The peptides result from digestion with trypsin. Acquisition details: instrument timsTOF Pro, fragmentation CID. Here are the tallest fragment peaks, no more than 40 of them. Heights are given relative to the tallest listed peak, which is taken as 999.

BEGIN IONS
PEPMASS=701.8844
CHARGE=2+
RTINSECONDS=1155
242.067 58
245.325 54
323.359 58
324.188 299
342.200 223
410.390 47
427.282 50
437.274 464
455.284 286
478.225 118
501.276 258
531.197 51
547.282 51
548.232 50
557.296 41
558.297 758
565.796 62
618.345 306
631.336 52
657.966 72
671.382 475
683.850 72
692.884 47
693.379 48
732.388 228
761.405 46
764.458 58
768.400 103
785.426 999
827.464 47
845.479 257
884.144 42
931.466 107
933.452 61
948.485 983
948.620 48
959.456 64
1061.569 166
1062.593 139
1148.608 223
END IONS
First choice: (+27.99)-IISLYNIGPAASR 85% / other 15%
Mods: formylation on the N-terminus | Molecular formula: C63H103N17O19 | Monoisotopic mass: 1401.7616 Da | Error: -5.2 ppm | Cleavages seen: 7 of 12 | Precursor neutral mass: 1401.754 Da
Matched peaks: y(5) (501.276) | y(6) (558.297) | y(7) (671.382) | y(8) (785.426) | y(9) (948.485) | y(10) (1061.569) | y(11) (1148.608) | b(3) (342.200) | b(4) (455.284) | b(5) (618.345) | b(6) (732.388) | b(7) (845.479) | y(8)-NH3 (768.400) | y(9)-NH3 (931.466) | y(11)-H2O++ (565.796) | b(3)-H2O (324.188) | b(4)-H2O (437.274) | b(7)-H2O (827.464) | precursor-H2O++ (692.884) | precursor-NH3++ (693.379) | internal-SLYN (478.225)